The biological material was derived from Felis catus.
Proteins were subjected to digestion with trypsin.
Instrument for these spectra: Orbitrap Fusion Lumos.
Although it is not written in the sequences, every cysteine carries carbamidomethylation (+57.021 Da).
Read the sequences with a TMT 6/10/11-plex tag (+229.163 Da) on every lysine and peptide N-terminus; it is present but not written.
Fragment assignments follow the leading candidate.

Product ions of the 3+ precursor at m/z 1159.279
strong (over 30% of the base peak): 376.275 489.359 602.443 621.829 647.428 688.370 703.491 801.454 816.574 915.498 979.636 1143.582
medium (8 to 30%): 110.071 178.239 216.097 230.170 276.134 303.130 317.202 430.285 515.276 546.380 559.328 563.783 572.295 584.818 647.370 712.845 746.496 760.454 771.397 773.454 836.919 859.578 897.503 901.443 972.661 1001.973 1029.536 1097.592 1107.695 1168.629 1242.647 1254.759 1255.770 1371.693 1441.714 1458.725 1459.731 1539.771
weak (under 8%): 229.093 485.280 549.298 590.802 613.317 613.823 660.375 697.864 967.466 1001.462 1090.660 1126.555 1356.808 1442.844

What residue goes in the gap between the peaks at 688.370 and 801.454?
The step is 113.084; leucine or isoleucine (L/I) has residue mass 113.084 and matches it.

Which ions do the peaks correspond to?
216.097 = internal SQ; 229.093 = internal NN; 230.170 = whole tag; 276.134 = internal FQ; 303.130 = internal SQS; 317.202 = b1; 376.275 = y1; 430.285 = b2; 489.359 = y2; 559.328 = b3; 602.443 = y3; 660.375 = a4; 688.370 = b4; 703.491 = y4; 773.454 = a5; 801.454 = b5; 816.574 = y5; 915.498 = b6; 979.636 = y6; 1029.536 = b7; 1090.660 = y7-17; 1107.695 = y7; 1126.555 = b8-17; 1143.582 = b8; 1242.647 = b9; 1254.759 = y8; 1255.770 = y8 isotope; 1371.693 = b10; 1442.844 = y10; 1458.725 = b11; 1539.771 = b12-18

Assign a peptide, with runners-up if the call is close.
* SIEELNNNVESVSQSSSSTFQYITLLK (prob. 99%)
Looks chimeric with: QFAAIHAEAPEFMEMSVEQEILVTGIK/3 at m/z 1159.61, with 546.380 = y3; 647.370 = b4; 647.428 = y4; 746.496 = y5; 760.454 = b5; 859.578 = y6; 972.661 = y7; 1097.592 = b8; 1168.629 = b9